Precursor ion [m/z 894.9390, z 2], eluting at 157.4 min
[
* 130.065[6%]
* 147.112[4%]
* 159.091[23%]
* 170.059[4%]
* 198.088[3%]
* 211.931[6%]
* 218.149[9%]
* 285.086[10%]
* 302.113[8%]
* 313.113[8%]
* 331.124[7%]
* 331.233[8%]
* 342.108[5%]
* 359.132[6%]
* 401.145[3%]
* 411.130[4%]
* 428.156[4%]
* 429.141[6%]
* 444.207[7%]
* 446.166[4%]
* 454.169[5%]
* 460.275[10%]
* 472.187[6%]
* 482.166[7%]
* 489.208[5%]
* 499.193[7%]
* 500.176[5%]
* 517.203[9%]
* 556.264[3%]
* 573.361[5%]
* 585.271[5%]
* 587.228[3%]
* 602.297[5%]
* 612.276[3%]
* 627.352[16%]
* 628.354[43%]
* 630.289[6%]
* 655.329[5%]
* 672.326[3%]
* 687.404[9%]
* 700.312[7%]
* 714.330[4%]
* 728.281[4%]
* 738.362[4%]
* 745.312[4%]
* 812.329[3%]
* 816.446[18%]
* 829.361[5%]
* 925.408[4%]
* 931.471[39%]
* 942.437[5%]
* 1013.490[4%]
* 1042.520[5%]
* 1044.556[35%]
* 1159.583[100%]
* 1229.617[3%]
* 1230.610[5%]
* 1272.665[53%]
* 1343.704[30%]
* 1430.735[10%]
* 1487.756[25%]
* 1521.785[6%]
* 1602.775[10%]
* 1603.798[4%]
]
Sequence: WDGSAIDLDENLEIAK - near certain, 99%
Modified residues: none; Molecular formula: C78H121N19O29; Precursor neutral mass: 1787.863 Da; Peptide ends: one end was not made by the enzyme; Order not fixed by the main ion series: none
Assignments: y10 at 1159.583; y11 at 1272.665; y8 at 931.471; y9 at 1044.556; y12 at 1343.704; y14 at 1487.756; immonium W at 159.091; y7 at 816.446; y13 at 1430.735; y4 at 460.275; y15 at 1602.775; y6 at 687.404; y2 at 218.149; b5 at 517.203; y3 at 331.233; b2 at 302.113; internal DGSA at 331.124; b5-H2O at 499.193; b3 at 359.132; b6 at 630.289; a5 at 489.208; y5 at 573.361; b4-H2O at 428.156; y1 at 147.112; b4 at 446.166; b7 at 745.312; b6-H2O at 612.276

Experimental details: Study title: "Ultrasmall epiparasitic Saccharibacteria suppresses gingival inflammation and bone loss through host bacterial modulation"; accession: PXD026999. In terms of species, the sample is from Schaalia odontolytica. Sample conditions: material: cell wall; medium: brain heart infusion (BHI) broth; time: 24 h growth; extract: mutanolysin-released cell wall proteins. Proteins were cut into peptides with trypsin. Note that the instrument was Orbitrap Fusion.